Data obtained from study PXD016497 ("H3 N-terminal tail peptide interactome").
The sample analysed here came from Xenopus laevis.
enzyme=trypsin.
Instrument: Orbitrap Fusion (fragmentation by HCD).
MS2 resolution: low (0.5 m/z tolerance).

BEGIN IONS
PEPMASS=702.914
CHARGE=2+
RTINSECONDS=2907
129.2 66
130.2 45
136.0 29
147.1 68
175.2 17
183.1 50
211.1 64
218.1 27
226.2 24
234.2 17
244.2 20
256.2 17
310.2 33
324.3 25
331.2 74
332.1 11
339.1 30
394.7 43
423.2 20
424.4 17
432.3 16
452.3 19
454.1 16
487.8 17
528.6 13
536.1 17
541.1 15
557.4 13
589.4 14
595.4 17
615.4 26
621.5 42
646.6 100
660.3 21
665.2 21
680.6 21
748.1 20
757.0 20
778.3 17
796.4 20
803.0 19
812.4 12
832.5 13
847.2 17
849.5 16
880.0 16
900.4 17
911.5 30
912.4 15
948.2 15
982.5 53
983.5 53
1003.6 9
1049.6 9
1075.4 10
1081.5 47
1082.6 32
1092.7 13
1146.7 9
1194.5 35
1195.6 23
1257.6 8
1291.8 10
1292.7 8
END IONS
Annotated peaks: 147.1: y_1; 183.1: a_2; 211.1: b_2; 218.1: y_2; 324.3: b_3; 331.2: y_3; 423.2: b_4; 432.3: y_4; 646.6: y_12 2+; 796.4: y_7; 911.5: y_8; 912.4: y_8 isotope; 982.5: y_9; 1081.5: y_10; 1082.6: y_10 isotope; 1194.5: y_11; 1195.6: y_11 isotope; 1291.8: y_12; 1292.7: y_12 isotope
Sequences that fit:
* IPLVADVQHTIAK [99%]
Modified residues: none
Elemental formula: C64H109N17O18
Calculated mass: 1403.8136 Da
Intensity explained: 43%
Cleavages seen: 10 of 12
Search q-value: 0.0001
Observed mass: 1403.813 Da
Order not shown by the fragments: V7-H9